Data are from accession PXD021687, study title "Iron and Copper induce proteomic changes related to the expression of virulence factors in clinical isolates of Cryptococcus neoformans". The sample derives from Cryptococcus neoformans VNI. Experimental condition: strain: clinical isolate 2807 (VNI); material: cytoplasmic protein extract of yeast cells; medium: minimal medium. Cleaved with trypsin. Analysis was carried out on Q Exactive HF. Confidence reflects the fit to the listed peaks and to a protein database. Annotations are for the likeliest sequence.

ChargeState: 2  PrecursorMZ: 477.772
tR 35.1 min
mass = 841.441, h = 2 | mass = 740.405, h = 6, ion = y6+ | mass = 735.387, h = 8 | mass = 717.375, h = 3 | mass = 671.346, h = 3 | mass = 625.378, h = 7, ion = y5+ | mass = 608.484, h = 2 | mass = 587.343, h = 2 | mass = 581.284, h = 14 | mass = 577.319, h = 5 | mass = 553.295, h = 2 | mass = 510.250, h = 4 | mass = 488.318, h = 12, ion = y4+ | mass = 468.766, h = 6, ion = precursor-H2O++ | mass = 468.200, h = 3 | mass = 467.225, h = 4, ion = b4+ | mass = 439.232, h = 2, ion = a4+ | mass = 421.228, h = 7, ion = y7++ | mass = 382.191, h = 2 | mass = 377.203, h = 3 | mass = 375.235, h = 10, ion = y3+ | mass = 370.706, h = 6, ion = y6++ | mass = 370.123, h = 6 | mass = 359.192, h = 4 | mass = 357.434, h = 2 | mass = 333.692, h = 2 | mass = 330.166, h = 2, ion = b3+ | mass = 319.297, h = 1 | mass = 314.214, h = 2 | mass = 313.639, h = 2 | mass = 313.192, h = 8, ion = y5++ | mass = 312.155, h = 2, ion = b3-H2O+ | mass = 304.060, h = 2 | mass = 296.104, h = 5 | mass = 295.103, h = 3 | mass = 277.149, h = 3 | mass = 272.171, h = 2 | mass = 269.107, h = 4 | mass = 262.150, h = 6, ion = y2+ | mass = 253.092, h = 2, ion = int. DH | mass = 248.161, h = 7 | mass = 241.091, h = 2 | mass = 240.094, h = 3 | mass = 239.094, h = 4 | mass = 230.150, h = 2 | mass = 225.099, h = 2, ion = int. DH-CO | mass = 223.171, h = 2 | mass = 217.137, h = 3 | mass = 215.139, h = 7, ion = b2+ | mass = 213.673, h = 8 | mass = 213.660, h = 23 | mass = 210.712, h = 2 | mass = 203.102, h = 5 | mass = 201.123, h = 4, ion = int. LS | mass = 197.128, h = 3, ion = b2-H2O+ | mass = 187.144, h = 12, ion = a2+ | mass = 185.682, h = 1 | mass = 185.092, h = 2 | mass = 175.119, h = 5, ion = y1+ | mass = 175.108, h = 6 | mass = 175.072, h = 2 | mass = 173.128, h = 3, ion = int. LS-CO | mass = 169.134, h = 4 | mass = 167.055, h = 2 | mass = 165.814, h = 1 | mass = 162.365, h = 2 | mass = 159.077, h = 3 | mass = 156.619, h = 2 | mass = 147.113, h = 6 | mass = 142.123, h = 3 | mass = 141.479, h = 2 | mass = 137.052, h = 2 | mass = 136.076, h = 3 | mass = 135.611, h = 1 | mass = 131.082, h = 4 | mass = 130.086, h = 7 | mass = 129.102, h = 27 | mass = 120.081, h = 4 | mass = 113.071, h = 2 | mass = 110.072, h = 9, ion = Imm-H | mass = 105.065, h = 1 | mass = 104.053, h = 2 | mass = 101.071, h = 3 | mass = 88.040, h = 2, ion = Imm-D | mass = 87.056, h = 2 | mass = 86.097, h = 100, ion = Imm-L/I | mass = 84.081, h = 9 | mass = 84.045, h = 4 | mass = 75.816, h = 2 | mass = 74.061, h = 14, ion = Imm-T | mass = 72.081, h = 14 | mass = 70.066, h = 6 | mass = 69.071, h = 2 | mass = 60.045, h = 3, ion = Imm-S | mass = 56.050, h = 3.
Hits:
#1 LTDHLLSR [0.99]
Modifications: none
Formula: C41H71N13O13
Share of listed intensity explained: 46%
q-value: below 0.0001
From protein: Heat shock 70kDa protein 4 (CNAG_06208, J9W2T4)
Protein positions: 309-316
Taxon: Cryptococcus neoformans
Residues whose order the peaks leave open: none